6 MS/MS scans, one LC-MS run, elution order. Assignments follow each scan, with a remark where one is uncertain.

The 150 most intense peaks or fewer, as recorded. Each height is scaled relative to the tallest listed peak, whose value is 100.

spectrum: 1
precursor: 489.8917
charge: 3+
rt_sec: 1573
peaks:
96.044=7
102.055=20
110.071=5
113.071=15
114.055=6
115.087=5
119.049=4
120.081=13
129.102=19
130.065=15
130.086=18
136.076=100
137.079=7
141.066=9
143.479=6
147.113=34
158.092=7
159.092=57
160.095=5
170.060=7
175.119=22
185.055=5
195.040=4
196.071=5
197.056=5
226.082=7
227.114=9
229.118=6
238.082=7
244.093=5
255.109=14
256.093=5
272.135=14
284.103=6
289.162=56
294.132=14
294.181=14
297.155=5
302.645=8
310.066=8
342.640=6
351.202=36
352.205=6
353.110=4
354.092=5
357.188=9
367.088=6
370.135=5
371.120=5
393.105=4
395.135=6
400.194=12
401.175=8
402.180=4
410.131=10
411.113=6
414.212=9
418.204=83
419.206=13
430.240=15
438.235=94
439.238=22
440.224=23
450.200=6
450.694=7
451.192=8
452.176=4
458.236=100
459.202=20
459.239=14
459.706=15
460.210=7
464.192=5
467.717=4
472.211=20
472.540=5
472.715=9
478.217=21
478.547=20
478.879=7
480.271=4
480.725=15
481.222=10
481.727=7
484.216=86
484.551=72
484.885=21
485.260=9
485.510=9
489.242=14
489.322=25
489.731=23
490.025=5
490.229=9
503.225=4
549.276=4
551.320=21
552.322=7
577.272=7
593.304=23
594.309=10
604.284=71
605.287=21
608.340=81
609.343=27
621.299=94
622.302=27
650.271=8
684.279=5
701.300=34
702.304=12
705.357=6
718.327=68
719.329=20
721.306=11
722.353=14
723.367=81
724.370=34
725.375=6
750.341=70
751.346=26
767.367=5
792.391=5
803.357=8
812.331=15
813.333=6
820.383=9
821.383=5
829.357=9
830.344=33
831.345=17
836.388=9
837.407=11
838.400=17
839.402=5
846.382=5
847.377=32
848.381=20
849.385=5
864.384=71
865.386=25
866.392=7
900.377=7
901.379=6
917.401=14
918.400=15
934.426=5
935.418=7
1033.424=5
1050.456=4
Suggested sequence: (+42.01)-RASTYENWENR (prob. 0.80)
Ions assigned:
175.119 → y1 +R
289.162 → y2 +N
418.204 → y3 +E
604.284 → y4 +W
302.645 → y4(2+)
718.327 → y5 +N
847.377 → y6 +E
357.188 → b3 +(+42.01)-RAS
458.236 → b4 +T
621.299 → b5 +Y
750.341 → b6 +E
864.384 → b7 +N
1050.456 → b8 +W
158.092 → y1-NH3
272.135 → y2-NH3
400.194 → y3-H2O
401.175 → y3-NH3
294.132 → y4-NH3(2+)
701.300 → y5-NH3
829.357 → y6-H2O
830.344 → y6-NH3
440.224 → b4-H2O
430.240 → a4
593.304 → a5
836.388 → a7
484.216 → p-NH3(3+)
226.082 → internal EN-H2O
244.093 → internal EN
102.055 → imm. E
136.076 → imm. Y
159.092 → imm. W
137.079 → imm. Y 13C
160.095 → imm. W 13C
402.180 → y3-NH3 13C
419.206 → y3 13C
459.239 → b4 13C
484.551 → p-NH3(3+) 13C
484.885 → p-NH3(3+) 13C2
594.309 → a5 13C
605.287 → y4 13C
622.302 → b5 13C
702.304 → y5-NH3 13C
719.329 → y5 13C
751.346 → b6 13C
831.345 → y6-NH3 13C
848.381 → y6 13C
849.385 → y6 13C2
865.386 → b7 13C
866.392 → b7 13C2

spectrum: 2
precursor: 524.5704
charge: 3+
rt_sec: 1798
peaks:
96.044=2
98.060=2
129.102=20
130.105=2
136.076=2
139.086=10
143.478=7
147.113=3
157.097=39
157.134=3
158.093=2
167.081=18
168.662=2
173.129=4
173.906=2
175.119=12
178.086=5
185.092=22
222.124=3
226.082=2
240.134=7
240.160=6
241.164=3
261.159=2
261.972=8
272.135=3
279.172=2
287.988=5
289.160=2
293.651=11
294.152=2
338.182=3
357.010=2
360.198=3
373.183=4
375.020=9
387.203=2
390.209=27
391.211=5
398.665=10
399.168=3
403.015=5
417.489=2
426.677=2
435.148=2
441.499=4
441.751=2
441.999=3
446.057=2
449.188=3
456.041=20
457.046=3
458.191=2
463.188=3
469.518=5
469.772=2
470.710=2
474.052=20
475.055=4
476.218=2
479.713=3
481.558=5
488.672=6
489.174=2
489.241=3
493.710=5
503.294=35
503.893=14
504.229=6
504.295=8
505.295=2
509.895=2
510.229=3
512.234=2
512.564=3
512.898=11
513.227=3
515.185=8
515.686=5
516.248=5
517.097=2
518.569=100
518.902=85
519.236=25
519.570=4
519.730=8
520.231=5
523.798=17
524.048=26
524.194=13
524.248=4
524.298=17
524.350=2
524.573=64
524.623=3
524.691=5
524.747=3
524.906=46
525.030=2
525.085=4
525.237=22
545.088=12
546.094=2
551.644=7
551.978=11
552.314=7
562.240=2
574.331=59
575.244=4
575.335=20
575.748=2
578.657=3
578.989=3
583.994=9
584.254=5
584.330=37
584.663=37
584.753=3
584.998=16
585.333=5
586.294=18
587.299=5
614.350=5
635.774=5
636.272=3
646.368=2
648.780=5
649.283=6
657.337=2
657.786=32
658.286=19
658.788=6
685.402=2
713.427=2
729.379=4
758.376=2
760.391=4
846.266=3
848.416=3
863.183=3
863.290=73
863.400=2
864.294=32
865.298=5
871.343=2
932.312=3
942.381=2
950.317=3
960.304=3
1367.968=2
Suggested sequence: EKFEIETAPENAR with a calcium ion in place of two protons (+37.947 Da) (unlocalised) (prob. 0.90)
Ions assigned:
175.119 → y1 +R
360.198 → y3 +NA
489.241 → y4 +E
586.294 → y5 +P
293.651 → y5(2+)
657.337 → y6 +A
758.376 → y7 +T
463.188 → y8(2+) +E(+37.95)
519.730 → y9(2+) +I
584.254 → y10(2+) +E
657.786 → y11(2+) +F
481.558 → y12(3+) +K
458.191 → b7(2+)
493.710 → b8(2+) +A
158.093 → y1-NH3
575.244 → y10-H2O(2+)
648.780 → y11-H2O(2+)
240.134 → b2-H2O
387.203 → b3-H2O
516.248 → b4-H2O
398.665 → b6-H2O(2+)
449.188 → b7-H2O(2+)
518.569 → p-H2O(3+)
524.573 → p(3+)
294.152 → y5(2+) 13C
399.168 → b6-H2O(2+) 13C
518.902 → p-H2O(3+) 13C
519.236 → p-H2O(3+) 13C2
519.570 → p-H2O(3+) 13C3
520.231 → y9(2+) 13C
575.748 → y10-H2O(2+) 13C
584.753 → y10(2+) 13C
587.299 → y5 13C
649.283 → y11-H2O(2+) 13C
658.286 → y11(2+) 13C
658.788 → y11(2+) 13C2

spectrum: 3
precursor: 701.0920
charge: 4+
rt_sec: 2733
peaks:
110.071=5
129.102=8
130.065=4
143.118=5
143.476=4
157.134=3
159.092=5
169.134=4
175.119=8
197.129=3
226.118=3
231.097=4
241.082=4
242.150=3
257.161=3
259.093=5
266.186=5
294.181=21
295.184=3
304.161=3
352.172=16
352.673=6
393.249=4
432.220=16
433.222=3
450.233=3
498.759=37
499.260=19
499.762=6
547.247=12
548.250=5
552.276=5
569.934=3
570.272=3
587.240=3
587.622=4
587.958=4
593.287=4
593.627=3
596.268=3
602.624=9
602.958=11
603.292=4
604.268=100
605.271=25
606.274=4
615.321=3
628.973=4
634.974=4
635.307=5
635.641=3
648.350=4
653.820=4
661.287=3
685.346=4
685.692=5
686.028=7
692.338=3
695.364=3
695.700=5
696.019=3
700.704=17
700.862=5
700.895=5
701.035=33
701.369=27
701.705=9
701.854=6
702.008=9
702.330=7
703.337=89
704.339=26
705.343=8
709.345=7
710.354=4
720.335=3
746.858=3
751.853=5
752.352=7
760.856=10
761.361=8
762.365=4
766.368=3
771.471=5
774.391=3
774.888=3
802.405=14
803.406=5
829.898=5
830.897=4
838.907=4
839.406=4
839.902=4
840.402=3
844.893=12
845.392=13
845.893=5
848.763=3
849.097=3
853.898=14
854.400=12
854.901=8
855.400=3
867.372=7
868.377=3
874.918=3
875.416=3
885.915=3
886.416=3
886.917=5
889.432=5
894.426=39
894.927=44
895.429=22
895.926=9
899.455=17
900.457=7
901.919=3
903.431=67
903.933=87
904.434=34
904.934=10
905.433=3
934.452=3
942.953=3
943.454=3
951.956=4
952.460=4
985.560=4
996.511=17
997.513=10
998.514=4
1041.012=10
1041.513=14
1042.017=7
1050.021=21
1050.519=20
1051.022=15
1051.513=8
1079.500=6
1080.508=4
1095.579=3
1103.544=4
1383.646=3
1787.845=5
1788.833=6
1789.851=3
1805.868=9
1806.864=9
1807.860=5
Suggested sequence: EEIQNIGK(+57.02)NDNAHWVPPVVGDQER (prob. 0.25); alternatively EEIQNIGKND(+57.02)NAHWVPPVVGDQER (prob. 0.10)
Ions assigned under the best match:
175.119 → y1 +R
304.161 → y2 +E
432.220 → y3 +Q
547.247 → y4 +D
604.268 → y5 +G
703.337 → y6 +V
352.172 → y6(2+)
802.405 → y7 +V
899.455 → y8 +P
450.233 → y8(2+)
996.511 → y9 +P
498.759 → y9(2+)
1095.579 → y10 +V
259.093 → b2 +EE
1383.646 → b12
760.856 → b13(2+) +H
853.898 → b14(2+) +W
1805.868 → b15 +V
903.431 → b15(2+)
602.624 → b15(3+)
951.956 → b16(2+) +P
634.974 → b16(3+)
1050.021 → b18(2+) +PV
587.240 → y5-NH3
241.082 → b2-H2O
596.268 → b5-H2O
709.345 → b6-H2O
766.368 → b7-H2O
751.853 → b13-H2O(2+)
844.893 → b14-H2O(2+)
1787.845 → b15-H2O
1788.833 → b15-NH3
894.426 → b15-H2O(2+)
942.953 → b16-H2O(2+)
1041.012 → b18-H2O(2+)
1041.513 → b18-NH3(2+)
231.097 → a2
934.452 → p(3+)
169.134 → internal VP-CO
197.129 → internal VP
242.150 → internal IQ
294.181 → internal VPP
393.249 → internal VPPV
110.071 → imm. H
159.092 → imm. W
295.184 → internal VPP 13C
352.673 → y6(2+) 13C
433.222 → y3 13C
499.260 → y9(2+) 13C
499.762 → y9(2+) 13C2
548.250 → y4 13C
602.958 → b15(3+) 13C
603.292 → b15(3+) 13C2
605.271 → y5 13C
606.274 → y5 13C2
635.307 → b16(3+) 13C
635.641 → b16(3+) 13C2
704.339 → y6 13C
705.343 → y6 13C2
710.354 → b6-H2O 13C
752.352 → b13-H2O(2+) 13C
761.361 → b13(2+) 13C
803.406 → y7 13C
845.392 → b14-H2O(2+) 13C
845.893 → b14-H2O(2+) 13C2
854.400 → b14(2+) 13C
854.901 → b14(2+) 13C2
855.400 → b14(2+) 13C3
894.927 → b15-H2O(2+) 13C
895.429 → b15-H2O(2+) 13C2
895.926 → b15-H2O(2+) 13C3
900.457 → y8 13C
903.933 → b15(2+) 13C
904.434 → b15(2+) 13C2
904.934 → b15(2+) 13C3
943.454 → b16-H2O(2+) 13C
952.460 → b16(2+) 13C
997.513 → y9 13C
998.514 → y9 13C2
1042.017 → b18-NH3(2+) 13C
1050.519 → b18(2+) 13C
1051.022 → b18(2+) 13C2
1789.851 → b15-NH3 13C
1806.864 → b15 13C
1807.860 → b15 13C2

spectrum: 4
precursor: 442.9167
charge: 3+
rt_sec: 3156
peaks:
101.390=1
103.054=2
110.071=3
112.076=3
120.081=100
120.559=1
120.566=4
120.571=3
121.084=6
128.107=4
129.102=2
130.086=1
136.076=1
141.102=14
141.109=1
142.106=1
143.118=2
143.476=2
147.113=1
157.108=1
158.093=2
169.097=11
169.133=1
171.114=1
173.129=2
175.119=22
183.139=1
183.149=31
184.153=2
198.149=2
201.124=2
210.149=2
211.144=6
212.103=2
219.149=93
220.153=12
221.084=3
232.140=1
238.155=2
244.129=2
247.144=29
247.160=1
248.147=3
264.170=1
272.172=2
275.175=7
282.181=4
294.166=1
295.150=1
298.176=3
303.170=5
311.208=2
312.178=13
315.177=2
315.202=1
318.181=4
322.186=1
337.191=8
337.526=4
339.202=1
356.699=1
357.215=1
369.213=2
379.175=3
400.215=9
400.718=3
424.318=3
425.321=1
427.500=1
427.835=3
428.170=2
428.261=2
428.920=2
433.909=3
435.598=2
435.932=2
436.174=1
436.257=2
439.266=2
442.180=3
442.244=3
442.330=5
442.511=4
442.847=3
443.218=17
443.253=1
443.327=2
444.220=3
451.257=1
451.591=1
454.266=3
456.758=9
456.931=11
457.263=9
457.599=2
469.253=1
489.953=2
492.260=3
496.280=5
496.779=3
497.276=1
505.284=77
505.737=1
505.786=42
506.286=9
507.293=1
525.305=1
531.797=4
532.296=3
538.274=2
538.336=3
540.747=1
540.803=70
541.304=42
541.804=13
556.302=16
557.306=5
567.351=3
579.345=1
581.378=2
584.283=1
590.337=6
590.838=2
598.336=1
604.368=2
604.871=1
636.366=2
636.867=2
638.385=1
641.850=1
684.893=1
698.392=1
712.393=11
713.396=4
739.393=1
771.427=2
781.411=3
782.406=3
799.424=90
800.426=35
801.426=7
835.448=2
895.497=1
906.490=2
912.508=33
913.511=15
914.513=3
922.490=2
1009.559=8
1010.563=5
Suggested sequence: FVAPISK(+27.99)LMHR (prob. 0.90)
Mass error: +0.3 ppm | Bond coverage: 9 of 10
Ions assigned:
175.119 → y1 +R
312.178 → y2 +H
556.302 → y4 +LM
712.393 → y5 +K(+27.99)
356.699 → y5(2+)
799.424 → y6 +S
400.215 → y6(2+)
912.508 → y7 +I
456.758 → y7(2+)
1009.559 → y8 +P
505.284 → y8(2+)
337.191 → y8(3+)
540.803 → y9(2+) +A
590.337 → y10(2+) +V
247.144 → b2 +FV
318.181 → b3 +A
157.108 → y1-H2O
158.093 → y1-NH3
294.166 → y2-H2O
295.150 → y2-NH3
781.411 → y6-H2O
496.280 → y8-H2O(2+)
531.797 → y9-H2O(2+)
219.149 → a2
141.102 → internal AP-CO
143.118 → internal VA-CO
169.097 → internal AP
171.114 → internal VA
173.129 → internal IS-CO
183.149 → internal PI-CO
201.124 → internal IS
211.144 → internal PI
244.129 → internal SK(+27.99)
282.181 → internal API
298.176 → internal PIS
339.202 → internal ISK(+27.99)-H2O
357.215 → internal ISK(+27.99)
369.213 → internal APIS
454.266 → internal PISK(+27.99)
567.351 → internal PISK(+27.99)L
698.392 → internal PISK(+27.99)LM
110.071 → imm. H
120.081 → imm. F
142.106 → internal AP-CO 13C
184.153 → internal PI-CO 13C
220.153 → a2 13C
248.147 → b2 13C
337.526 → y8(3+) 13C
400.718 → y6(2+) 13C
457.263 → y7(2+) 13C
496.779 → y8-H2O(2+) 13C
497.276 → y8-H2O(2+) 13C2
505.786 → y8(2+) 13C
506.286 → y8(2+) 13C2
532.296 → y9-H2O(2+) 13C
541.304 → y9(2+) 13C
541.804 → y9(2+) 13C2
557.306 → y4 13C
590.838 → y10(2+) 13C
713.396 → y5 13C
800.426 → y6 13C
801.426 → y6 13C2
913.511 → y7 13C
914.513 → y7 13C2
1010.563 → y8 13C

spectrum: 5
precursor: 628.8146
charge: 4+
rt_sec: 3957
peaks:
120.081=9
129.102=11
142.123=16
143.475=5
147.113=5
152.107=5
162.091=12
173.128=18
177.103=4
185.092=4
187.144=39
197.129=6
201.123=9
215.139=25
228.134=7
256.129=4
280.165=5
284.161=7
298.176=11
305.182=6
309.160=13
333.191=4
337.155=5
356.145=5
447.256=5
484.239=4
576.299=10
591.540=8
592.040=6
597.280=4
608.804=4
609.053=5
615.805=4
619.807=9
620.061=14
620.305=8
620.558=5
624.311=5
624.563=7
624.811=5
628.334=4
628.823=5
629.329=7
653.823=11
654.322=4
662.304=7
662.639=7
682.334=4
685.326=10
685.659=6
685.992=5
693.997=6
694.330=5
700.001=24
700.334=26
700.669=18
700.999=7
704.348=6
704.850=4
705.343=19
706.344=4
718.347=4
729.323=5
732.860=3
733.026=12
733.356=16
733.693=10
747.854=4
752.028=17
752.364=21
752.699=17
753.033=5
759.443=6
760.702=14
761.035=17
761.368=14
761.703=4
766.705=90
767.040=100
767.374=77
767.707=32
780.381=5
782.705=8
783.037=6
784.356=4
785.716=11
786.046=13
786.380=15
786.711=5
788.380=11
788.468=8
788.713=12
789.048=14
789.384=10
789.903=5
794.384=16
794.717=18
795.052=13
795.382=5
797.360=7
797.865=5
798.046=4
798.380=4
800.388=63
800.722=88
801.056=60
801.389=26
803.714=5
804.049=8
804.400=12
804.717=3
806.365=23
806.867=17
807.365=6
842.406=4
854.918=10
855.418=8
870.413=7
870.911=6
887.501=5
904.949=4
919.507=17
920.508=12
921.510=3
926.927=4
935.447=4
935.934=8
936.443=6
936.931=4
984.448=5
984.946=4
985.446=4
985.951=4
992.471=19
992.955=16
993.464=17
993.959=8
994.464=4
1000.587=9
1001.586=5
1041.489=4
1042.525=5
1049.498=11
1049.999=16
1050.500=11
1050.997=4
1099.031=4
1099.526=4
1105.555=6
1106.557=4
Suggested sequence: ITTVLNMKPEEILGMVEEAAGTK with a calcium ion in place of two protons (+37.947 Da); the site is not settled (prob. 0.90)
Ions assigned:
147.113 → y1 +K
305.182 → y3 +GT
447.256 → y5 +AA
576.299 → y6 +E
705.343 → y7 +E
935.447 → y9 +MV
992.471 → y10 +G
1105.555 → y11 +L
806.365 → y15(2+)
870.413 → y16(2+) +K
935.934 → y17(2+) +M
992.955 → y18(2+) +N
662.304 → y18(3+)
1049.498 → y19(2+) +L
700.001 → y19(3+)
1099.031 → y20(2+) +V
733.026 → y20(3+)
766.705 → y21(3+) +T
800.388 → y22(3+) +T
215.139 → b2 +IT
704.348 → b12(2+)
854.918 → b15(2+) +LGM
129.102 → y1-H2O
797.360 → y15-H2O(2+)
926.927 → y17-H2O(2+)
984.448 → y18-NH3(2+)
197.129 → b2-H2O
298.176 → b3-H2O
187.144 → a2
624.311 → p-H2O(4+)
624.563 → p-NH3(4+)
173.128 → internal TV-CO
201.123 → internal TV
228.134 → internal LN
624.811 → p-NH3(4+) 13C
662.639 → y18(3+) 13C
700.334 → y19(3+) 13C
700.669 → y19(3+) 13C2
700.999 → y19(3+) 13C3
704.850 → b12(2+) 13C
706.344 → y7 13C
733.356 → y20(3+) 13C
733.693 → y20(3+) 13C2
767.040 → y21(3+) 13C
767.374 → y21(3+) 13C2
767.707 → y21(3+) 13C3
797.865 → y15-H2O(2+) 13C
800.722 → y22(3+) 13C
801.056 → y22(3+) 13C2
801.389 → y22(3+) 13C3
806.867 → y15(2+) 13C
807.365 → y15(2+) 13C2
855.418 → b15(2+) 13C
870.911 → y16(2+) 13C
936.443 → y17(2+) 13C
984.946 → y18-NH3(2+) 13C
985.446 → y18-NH3(2+) 13C2
985.951 → y18-NH3(2+) 13C3
993.464 → y18(2+) 13C
993.959 → y18(2+) 13C2
994.464 → y18(2+) 13C3
1049.999 → y19(2+) 13C
1050.500 → y19(2+) 13C2
1050.997 → y19(2+) 13C3
1099.526 → y20(2+) 13C
1106.557 → y11 13C

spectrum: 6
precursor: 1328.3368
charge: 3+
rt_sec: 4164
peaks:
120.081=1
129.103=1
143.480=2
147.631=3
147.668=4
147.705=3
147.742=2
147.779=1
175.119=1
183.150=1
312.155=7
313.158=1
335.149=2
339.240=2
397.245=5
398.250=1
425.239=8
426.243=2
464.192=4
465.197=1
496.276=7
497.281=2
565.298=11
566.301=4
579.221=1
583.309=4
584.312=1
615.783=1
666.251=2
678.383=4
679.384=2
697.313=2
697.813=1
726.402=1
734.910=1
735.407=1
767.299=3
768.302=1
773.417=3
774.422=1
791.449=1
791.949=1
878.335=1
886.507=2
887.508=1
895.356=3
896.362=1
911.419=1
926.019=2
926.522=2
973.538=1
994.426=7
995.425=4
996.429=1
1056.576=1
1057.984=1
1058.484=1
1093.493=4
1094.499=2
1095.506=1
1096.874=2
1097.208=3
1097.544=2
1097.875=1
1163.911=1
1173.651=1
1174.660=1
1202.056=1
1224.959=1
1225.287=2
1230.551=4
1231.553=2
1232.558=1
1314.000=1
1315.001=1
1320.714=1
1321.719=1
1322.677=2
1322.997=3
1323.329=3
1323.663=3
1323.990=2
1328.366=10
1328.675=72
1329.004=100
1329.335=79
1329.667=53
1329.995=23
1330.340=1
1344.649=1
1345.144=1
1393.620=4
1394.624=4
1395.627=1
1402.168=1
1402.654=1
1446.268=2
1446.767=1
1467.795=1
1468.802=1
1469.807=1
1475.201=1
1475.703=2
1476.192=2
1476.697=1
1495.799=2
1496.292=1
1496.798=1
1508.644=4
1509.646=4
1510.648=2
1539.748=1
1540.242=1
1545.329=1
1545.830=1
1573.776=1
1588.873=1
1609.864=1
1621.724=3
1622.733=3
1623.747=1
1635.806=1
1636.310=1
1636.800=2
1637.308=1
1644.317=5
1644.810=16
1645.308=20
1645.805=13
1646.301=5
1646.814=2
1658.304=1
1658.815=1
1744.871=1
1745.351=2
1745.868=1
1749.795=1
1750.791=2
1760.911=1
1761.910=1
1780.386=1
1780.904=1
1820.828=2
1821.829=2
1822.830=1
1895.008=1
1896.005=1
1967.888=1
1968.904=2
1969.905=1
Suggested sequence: (+26.02)-LGDLASIPIKFDTAISTVFFAQLDYHVVQTSDEC(+57.02)R (prob. 0.90)
Mass error: +1.6 ppm | Bond coverage: 25 of 34
Ions assigned:
175.119 → y1 +R
335.149 → y2 +C(+57.02)
464.192 → y3 +E
579.221 → y4 +D
666.251 → y5 +S
767.299 → y6 +T
895.356 → y7 +Q
994.426 → y8 +V
1093.493 → y9 +V
1230.551 → y10 +H
615.783 → y10(2+)
1393.620 → y11 +Y
697.313 → y11(2+)
1508.644 → y12 +D
1621.724 → y13 +L
1749.795 → y14 +Q
1820.828 → y15 +A
1967.888 → y16 +F
1057.984 → y17(2+) +F
1475.201 → y25(2+)
1644.317 → y28(2+) +PIK
312.155 → b3 +(+26.02)-LGD
425.239 → b4 +L
496.276 → b5 +A
583.309 → b6 +S
1468.802 → b14
734.910 → b14(2+)
791.449 → b15(2+) +I
878.335 → y7-NH3
1635.806 → y28-NH3(2+)
565.298 → b6-H2O
678.383 → b7-H2O
726.402 → b14-NH3(2+)
926.019 → b18-H2O(2+)
397.245 → a4
339.240 → internal PIK
120.081 → imm. F
313.158 → b3 13C
398.250 → a4 13C
426.243 → b4 13C
465.197 → y3 13C
497.281 → b5 13C
566.301 → b6-H2O 13C
584.312 → b6 13C
679.384 → b7-H2O 13C
697.813 → y11(2+) 13C
735.407 → b14(2+) 13C
768.302 → y6 13C
791.949 → b15(2+) 13C
896.362 → y7 13C
926.522 → b18-H2O(2+) 13C
995.425 → y8 13C
996.429 → y8 13C2
1058.484 → y17(2+) 13C
1094.499 → y9 13C
1095.506 → y9 13C2
1231.553 → y10 13C
1232.558 → y10 13C2
1394.624 → y11 13C
1395.627 → y11 13C2
1469.807 → b14 13C
1475.703 → y25(2+) 13C
1476.192 → y25(2+) 13C2
1476.697 → y25(2+) 13C3
1509.646 → y12 13C
1510.648 → y12 13C2
1622.733 → y13 13C
1623.747 → y13 13C2
1636.310 → y28-NH3(2+) 13C
1636.800 → y28-NH3(2+) 13C2
1637.308 → y28-NH3(2+) 13C3
1644.810 → y28(2+) 13C
1645.308 → y28(2+) 13C2
1645.805 → y28(2+) 13C3
1750.791 → y14 13C
1821.829 → y15 13C
1822.830 → y15 13C2
1968.904 → y16 13C
1969.905 → y16 13C2

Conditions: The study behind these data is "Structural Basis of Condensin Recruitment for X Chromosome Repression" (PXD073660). The origin of the sample is Caenorhabditis elegans. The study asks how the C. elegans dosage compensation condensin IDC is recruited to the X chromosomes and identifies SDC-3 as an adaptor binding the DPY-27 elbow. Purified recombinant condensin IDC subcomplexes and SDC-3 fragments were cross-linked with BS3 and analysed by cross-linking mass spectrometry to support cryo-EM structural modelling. The sample: treatment: BS3 cross-linking; dose: 0.5 mM BS3; extract: in-gel trypsin digest of cross-linked bands. The protein sample was treated with trypsin for digestion. Which instrument? Orbitrap Ascend.